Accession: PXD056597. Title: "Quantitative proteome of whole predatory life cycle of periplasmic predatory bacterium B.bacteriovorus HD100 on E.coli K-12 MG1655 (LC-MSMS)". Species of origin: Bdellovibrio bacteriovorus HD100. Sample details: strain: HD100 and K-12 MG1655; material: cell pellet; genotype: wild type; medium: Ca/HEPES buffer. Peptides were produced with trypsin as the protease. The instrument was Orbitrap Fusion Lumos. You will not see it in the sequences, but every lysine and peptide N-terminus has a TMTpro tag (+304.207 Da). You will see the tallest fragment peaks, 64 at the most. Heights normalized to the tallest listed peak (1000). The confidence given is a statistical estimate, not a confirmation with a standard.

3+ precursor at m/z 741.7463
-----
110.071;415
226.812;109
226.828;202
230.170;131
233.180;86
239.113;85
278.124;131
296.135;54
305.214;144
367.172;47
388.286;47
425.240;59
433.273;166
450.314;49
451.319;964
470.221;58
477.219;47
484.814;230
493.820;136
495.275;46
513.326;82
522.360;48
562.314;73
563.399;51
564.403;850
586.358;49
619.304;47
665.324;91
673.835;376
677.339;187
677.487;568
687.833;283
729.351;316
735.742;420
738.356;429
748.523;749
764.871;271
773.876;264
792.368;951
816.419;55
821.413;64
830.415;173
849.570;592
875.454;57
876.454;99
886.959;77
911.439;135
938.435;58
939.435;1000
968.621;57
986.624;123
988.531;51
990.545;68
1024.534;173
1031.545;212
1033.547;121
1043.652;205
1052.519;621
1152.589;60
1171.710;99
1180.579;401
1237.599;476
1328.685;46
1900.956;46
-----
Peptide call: QEDDFIQGHTALLK
Confidence in the match: almost certain
Mods: only the fixed ones; Precursor mass error: -1.0 ppm; Bonds covered: 13 of 13; Protein match: Uncharacterized protein (Bd2680, Q6MJT8); Location: 961-974; Observed mass: 2222.217 Da
Peak assignments: 939.44 is b5 | 451.32 is y1 | 792.37 is b4 | 564.40 is y2 | 748.52 is y4 | 1052.52 is b6 | 849.57 is y5 | 677.49 is y3 | 1237.60 is b8 | 738.36 is b10(2+) | 735.74 is prec-H2O(3+) | 110.07 is imm(H) | 1180.58 is b7 | 729.35 is b10-H2O(2+) | 687.83 is b9(2+) | 764.87 is b11-H2O(2+) | 773.88 is b11(2+) | 484.81 is y6-H2O(2+) | 1043.65 is y7 | 677.34 is b3 | 830.42 is b12(2+) | 433.27 is b1 | 305.21 is cleaved tag | 493.82 is y6(2+) | 911.44 is a5 | 278.12 is int(GHT-H2O) | 986.62 is y6 | 1171.71 is y8 | 239.11 is int(HT) | 513.33 is y7-H2O(2+) | 886.96 is b13(2+) | 562.31 is b2 | 821.41 is b12-H2O(2+) | 1152.59 is a7 | 968.62 is y6-H2O | 296.14 is int(GHT) | 586.36 is y8(2+) | 367.17 is int(GHTA)